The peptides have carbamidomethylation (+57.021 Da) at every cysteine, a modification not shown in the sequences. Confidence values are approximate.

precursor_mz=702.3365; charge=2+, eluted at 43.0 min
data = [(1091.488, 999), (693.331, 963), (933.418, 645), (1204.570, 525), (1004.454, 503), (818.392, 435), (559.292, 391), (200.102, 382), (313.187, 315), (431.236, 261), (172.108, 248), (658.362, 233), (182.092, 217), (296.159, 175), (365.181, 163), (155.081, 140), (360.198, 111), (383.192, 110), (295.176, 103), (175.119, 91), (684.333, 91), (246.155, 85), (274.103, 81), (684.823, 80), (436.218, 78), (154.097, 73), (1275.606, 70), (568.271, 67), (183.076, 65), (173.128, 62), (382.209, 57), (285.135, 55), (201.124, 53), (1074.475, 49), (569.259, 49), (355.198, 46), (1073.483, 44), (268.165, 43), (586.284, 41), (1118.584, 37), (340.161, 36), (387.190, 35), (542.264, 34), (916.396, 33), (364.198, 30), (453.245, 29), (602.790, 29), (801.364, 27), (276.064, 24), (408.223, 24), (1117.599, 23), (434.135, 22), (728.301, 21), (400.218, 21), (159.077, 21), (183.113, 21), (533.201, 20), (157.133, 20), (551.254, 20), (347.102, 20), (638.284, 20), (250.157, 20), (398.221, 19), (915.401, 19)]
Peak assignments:
m/z 175.119: y1 +R
m/z 246.155: y2 +A
m/z 360.198: y3 +N
m/z 431.236: y4 +A
m/z 559.292: y5 +Q
m/z 658.362: y6 +V
m/z 818.392: y7 +C
m/z 933.418: y8 +D
m/z 1004.454: y9 +A
m/z 1091.488: y10 +S
m/z 1204.570: y11 +L
m/z 602.790: y11++
m/z 1275.606: y12 +A
m/z 200.102: b2 +QA
m/z 313.187: b3 +L
m/z 400.218: b4 +S
m/z 586.284: b6 +AD
m/z 542.264: y5-NH3
m/z 801.364: y7-NH3
m/z 915.401: y8-H2O
m/z 916.396: y8-NH3
m/z 1073.483: y10-H2O
m/z 182.092: b2-H2O
m/z 183.076: b2-NH3
m/z 295.176: b3-H2O
m/z 296.159: b3-NH3
m/z 382.209: b4-H2O
m/z 383.192: b4-NH3
m/z 453.245: b5-H2O
m/z 568.271: b6-H2O
m/z 569.259: b6-NH3
m/z 728.301: b7-H2O
m/z 172.108: a2
m/z 693.331: precursor-H2O++
m/z 159.077: int(SA)
m/z 173.128: int(LS-CO)
m/z 183.113: int(LS-H2O)
m/z 201.124: int(LS)
m/z 274.103: int(SAD)
m/z 276.064: int(DC)
m/z 347.102: int(ADC)
m/z 434.135: int(SADC)
Top candidate: QALSADCVQANAR (prob. 0.99)
Chemical formula: C55H94N20O21S
Matched intensity: 87%
Bonds covered: 12 of 12
Taxon: Cricetulus griseus
Observed mass: 1402.658 Da

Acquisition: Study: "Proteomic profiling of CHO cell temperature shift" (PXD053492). Derived from Cricetulus griseus. Experimental condition: strain: CHO-K1 (monoclonal antibody producing); material: cells; medium: SFM-II; treatment: 37 °C (no shift). Enzyme: trypsin. The measurements used Orbitrap Eclipse as the mass spectrometer and HCD for fragmentation.